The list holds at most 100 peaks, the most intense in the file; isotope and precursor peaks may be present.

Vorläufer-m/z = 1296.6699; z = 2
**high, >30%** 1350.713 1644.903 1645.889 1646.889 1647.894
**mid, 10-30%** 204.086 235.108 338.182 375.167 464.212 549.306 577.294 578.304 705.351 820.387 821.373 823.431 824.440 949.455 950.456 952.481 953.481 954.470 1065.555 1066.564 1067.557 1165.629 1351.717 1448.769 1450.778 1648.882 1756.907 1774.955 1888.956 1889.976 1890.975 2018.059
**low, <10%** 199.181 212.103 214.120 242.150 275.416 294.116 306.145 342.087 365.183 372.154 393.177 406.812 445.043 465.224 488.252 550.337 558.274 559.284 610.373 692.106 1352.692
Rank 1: ASAYALQDQPVVNAVIEGTDIVYR
Probability correct: 0.99
PTMs: none | Molecular formula: C115H182N30O38 | Mass error: +0.8 ppm | Bonds covered: 12 of 23 | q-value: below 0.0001 | Source protein: Dihydrolipoyllysine-residue succinyltransferase component of 2-oxoglutarate dehydrogenase complex, mitochondrial (LOC103518495, A0A3Q0JCA7) | Protein positions: 157-180 | Neutral mass: 2591.325 Da
Peaks accounted for: 338.182 y2; 550.337 y4; 823.431 y7; 952.481 y8; 1065.555 y9; 1448.769 y13; 1644.903 y15; 393.177 b4; 464.212 b5; 577.294 b6; 705.351 b7; 820.387 b8; 212.103 b3-18; 375.167 b4-18; 559.284 b6-18; 365.183 a4; 549.306 a6; 306.145 AYA internal; 372.154 QDQ internal; 824.440 y7 13C; 953.481 y8 13C

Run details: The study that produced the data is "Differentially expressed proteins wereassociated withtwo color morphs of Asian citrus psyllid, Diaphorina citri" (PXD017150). This one is from Diaphorina citri. The peptides come from proteins digested with trypsin. Spectra were acquired on Q Exactive.